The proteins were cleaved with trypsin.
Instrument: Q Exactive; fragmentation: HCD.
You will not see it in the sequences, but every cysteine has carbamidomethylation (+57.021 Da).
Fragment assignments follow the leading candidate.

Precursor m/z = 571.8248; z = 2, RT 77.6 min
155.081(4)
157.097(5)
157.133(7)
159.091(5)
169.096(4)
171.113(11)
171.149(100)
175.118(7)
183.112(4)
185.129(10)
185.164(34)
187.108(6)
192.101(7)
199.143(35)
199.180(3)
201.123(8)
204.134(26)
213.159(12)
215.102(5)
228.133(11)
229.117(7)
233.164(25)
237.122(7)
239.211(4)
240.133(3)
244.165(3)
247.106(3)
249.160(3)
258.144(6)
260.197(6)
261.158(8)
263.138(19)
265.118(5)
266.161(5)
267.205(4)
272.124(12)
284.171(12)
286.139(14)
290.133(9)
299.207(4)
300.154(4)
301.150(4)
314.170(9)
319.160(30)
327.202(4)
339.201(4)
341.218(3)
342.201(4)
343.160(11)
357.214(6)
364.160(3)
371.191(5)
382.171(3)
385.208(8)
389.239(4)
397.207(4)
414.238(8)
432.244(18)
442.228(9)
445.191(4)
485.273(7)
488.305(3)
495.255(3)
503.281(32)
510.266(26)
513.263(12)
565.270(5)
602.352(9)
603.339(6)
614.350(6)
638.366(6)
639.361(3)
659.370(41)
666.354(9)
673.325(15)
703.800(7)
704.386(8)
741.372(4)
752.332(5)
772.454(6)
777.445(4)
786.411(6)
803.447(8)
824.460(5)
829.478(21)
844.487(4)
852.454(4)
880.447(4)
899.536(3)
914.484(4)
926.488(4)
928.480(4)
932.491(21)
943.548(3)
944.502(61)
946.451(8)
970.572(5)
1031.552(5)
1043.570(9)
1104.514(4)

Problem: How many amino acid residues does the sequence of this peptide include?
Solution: 12 amino acid residues.

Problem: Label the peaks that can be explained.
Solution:
m/z 204.134: y2
m/z 319.160: y3
m/z 432.244: y4
m/z 503.281: y5
m/z 602.352: y6
m/z 659.370: y7
m/z 772.454: y8
m/z 829.478: y9
m/z 944.502: y10
m/z 1043.570: y11
m/z 199.143: b2
m/z 314.170: b3
m/z 371.191: b4
m/z 187.108: y2-NH3
m/z 301.150: y3-H2O
m/z 414.238: y4-H2O
m/z 485.273: y5-H2O
m/z 926.488: y10-H2O
m/z 171.149: a2
m/z 157.097: int GV
m/z 157.133: int AI-CO
m/z 171.113: int GL
m/z 185.129: int AI
m/z 201.123: int ID-CO
m/z 215.102: int VD
m/z 228.133: int GLG
m/z 229.117: int ID
m/z 272.124: int VDG
m/z 286.139: int DGL
m/z 300.154: int AID
m/z 327.202: int GLGV
m/z 341.218: int LGVA
m/z 343.160: int DGLG
m/z 385.208: int VDGL

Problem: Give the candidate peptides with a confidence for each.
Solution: VVDGLGVAIDGK
Conf.: 0.99

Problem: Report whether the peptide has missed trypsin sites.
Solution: None.